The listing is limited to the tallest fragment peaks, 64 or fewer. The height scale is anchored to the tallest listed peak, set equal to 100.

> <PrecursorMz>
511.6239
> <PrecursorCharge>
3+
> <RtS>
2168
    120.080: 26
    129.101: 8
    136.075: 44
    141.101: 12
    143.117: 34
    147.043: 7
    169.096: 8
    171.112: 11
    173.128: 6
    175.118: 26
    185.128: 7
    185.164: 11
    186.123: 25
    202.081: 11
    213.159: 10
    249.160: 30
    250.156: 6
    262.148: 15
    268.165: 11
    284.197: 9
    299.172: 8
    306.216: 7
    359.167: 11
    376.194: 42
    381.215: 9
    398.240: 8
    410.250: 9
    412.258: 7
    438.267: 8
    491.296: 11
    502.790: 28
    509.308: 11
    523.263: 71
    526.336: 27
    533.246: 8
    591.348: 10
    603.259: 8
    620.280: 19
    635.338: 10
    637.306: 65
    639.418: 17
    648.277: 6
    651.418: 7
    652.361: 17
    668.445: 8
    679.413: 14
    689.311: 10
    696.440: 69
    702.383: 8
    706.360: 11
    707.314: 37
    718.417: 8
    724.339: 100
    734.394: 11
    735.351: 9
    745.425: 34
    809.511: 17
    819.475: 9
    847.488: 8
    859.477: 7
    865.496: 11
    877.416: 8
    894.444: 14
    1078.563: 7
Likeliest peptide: GLVK(cam)ALGLSNFNSR, more likely than not, 70%; or something unlisted, less likely, 30%
Identified fragments:
175.118  y1+
262.148  y2+
376.194  y3+
523.263  y4+
637.306  y5+
724.339  y6+
894.444  y8+
1078.563  y10+
171.112  b2+
526.336  b5+
639.418  b6+
696.440  b7+
359.167  y3-NH3+
620.280  y5-NH3+
707.314  y6-NH3+
877.416  y8-NH3+
438.267  b4-NH3+
509.308  b5-NH3+
679.413  b7-NH3+
143.117  a2+
668.445  a7+
185.128  internal-AL
185.164  internal-LV-CO
202.081  internal-SN
213.159  internal-LV
284.197  internal-LGL
120.080  Imm-F

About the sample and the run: Sample origin: Mus musculus. Conditions of this sample: material: liver; extract: carbamyl-lysine peptide immunoenrichment. Digest: trypsin. Fragmentation by HCD; spectra measured on Orbitrap Fusion Lumos.